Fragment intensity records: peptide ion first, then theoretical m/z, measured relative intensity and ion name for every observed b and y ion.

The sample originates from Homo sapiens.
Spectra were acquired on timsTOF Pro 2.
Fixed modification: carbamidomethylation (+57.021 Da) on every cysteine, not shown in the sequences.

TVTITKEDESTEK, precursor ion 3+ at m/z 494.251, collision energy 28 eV
<peaks>
276.155 : 609 [y2]
302.171 : 537 [b3]
377.203 : 868 [y3]
464.235 : 537 [y4]
483.225 : 801 [y8^2+]
533.749 : 894 [y9^2+]
590.291 : 596 [y10^2+]
593.278 : 569 [y5]
640.814 : 1000 [y11^2+]
690.349 : 689 [y12^2+]
708.305 : 311 [y6]
773.440 : 139 [b7]
837.347 : 483 [y7]
965.442 : 411 [y8]
1066.490 : 749 [y9]
</peaks>

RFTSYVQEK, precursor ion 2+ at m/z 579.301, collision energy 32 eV
<peaks>
404.214 : 118 [y3]
405.224 : 341 [b3]
492.257 : 455 [b4]
503.282 : 290 [y4]
655.320 : 1000 [b5]
753.378 : 412 [y6]
754.388 : 420 [b6]
882.447 : 631 [b7]
1011.489 : 369 [b8]
</peaks>

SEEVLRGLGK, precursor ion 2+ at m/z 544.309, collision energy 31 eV
<peaks>
346.124 : 578 [b3]
374.240 : 160 [y4]
445.193 : 465 [b4]
530.341 : 214 [y5]
643.425 : 513 [y6]
714.378 : 872 [b6]
742.493 : 839 [y7]
771.400 : 481 [b7]
871.536 : 1000 [y8]
884.484 : 535 [b8]
941.505 : 471 [b9]
1000.579 : 358 [y9]
</peaks>

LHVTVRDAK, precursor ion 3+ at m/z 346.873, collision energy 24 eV
<peaks>
463.264 : 1000 [y8^2+]
489.278 : 849 [y4]
588.346 : 798 [y5]
689.394 : 555 [y6]
788.462 : 613 [y7]
</peaks>

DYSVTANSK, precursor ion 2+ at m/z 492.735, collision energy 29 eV
<peaks>
234.145 : 314 [y2]
279.098 : 551 [b2]
348.188 : 307 [y3]
366.130 : 264 [b3]
419.225 : 389 [y4]
520.273 : 960 [y5]
566.246 : 202 [b5]
619.341 : 933 [y6]
706.373 : 1000 [y7]
869.436 : 204 [y8]
</peaks>

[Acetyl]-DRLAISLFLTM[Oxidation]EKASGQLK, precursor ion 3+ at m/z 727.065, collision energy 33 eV
<peaks>
314.146 : 196 [b2]
498.267 : 171 [b4]
611.329 : 315 [y11^2+]
611.351 : 221 [b5]
684.863 : 403 [y12^2+]
784.921 : 1000 [y14^2+]
841.463 : 887 [y15^2+]
933.524 : 461 [y17^2+]
</peaks>